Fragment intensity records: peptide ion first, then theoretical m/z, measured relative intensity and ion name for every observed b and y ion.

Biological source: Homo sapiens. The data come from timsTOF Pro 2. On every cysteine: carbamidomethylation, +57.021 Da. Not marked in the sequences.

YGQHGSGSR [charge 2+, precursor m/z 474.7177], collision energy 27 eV
319.172 62 y3
349.151 39 b3
406.204 62 y4
463.226 66 y5
486.210 27 b4
543.231 19 b5
600.285 100 y6
630.263 47 b6
728.343 47 y7
774.317 37 b8
785.365 37 y8

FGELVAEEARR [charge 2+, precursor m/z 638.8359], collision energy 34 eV
334.140 50 b3
447.224 100 b4
531.300 69 y4
731.379 87 y6
830.448 45 y7
875.415 39 b8
943.532 27 y8
1102.553 51 b10
1129.596 65 y10

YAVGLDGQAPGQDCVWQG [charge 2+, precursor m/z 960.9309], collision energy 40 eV
390.177 20 y3
391.198 45 b4
619.309 58 b6
804.389 100 b8
875.426 62 b9
1046.436 33 y9
1117.473 25 y10
1531.685 27 b15

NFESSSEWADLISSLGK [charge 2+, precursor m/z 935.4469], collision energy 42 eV
262.119 33 b2
391.161 57 b3
404.250 73 y4
478.193 86 b4
491.282 100 y5
565.225 44 b5
604.366 29 y6
717.451 19 y7
781.300 60 b7
832.477 7 y8
903.515 43 y9
967.379 36 b8
1038.416 34 b9
1089.594 43 y10
1218.636 8 y11
1266.527 53 b11
1305.668 29 y12
1379.611 48 b12
1466.643 19 b13

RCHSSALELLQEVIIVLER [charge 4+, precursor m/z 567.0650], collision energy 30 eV
350.153 45 b6²⁺
406.695 66 b7²⁺
417.246 48 y3
471.217 53 b8²⁺
516.314 56 y4
527.759 100 b9²⁺
541.230 32 b4
584.301 61 b10²⁺
628.262 38 b5
629.398 59 y5
699.299 41 b6
712.851 88 b12²⁺
742.482 99 y6
812.383 41 b7
818.927 53 b14²⁺
841.551 61 y7
941.426 61 b8
970.593 59 y8
1054.510 47 b9
1167.594 24 b10